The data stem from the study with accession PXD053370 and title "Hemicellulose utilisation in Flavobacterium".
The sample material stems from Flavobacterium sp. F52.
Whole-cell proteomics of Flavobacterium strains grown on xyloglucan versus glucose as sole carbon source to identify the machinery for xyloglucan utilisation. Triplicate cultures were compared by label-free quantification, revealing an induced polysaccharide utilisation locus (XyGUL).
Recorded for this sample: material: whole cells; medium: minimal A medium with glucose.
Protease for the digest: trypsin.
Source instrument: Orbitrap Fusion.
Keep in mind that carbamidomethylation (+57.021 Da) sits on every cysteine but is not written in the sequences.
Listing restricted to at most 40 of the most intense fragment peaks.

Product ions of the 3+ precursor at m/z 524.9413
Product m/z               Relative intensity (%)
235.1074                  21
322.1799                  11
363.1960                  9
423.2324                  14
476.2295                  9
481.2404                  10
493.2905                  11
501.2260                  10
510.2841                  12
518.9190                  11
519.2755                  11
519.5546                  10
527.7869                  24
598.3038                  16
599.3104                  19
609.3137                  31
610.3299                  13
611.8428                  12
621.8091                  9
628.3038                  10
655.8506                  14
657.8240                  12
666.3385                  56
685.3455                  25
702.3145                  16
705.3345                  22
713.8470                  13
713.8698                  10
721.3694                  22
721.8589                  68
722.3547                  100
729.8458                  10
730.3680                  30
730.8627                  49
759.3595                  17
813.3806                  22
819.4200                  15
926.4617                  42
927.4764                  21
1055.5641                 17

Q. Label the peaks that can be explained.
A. 322.18 y2; 423.23 y3; 813.38 y6; 926.46 y7; 527.79 y8++; 609.31 y9++; 666.34 y10++; 730.37 y11++; 657.82 y10-NH3++; 721.37 y11-H2O++; 721.86 y11-NH3++; 519.28 precursor-NH3+++; 722.35 y11-NH3++ isotope

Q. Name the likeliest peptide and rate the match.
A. IQNYKIENFTFR (almost certain)

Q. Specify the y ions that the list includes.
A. y2, y3, y6, y7, y8, y9, y10 and y11.

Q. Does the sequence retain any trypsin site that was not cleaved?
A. Cleavage did not occur after K5; the total is 1.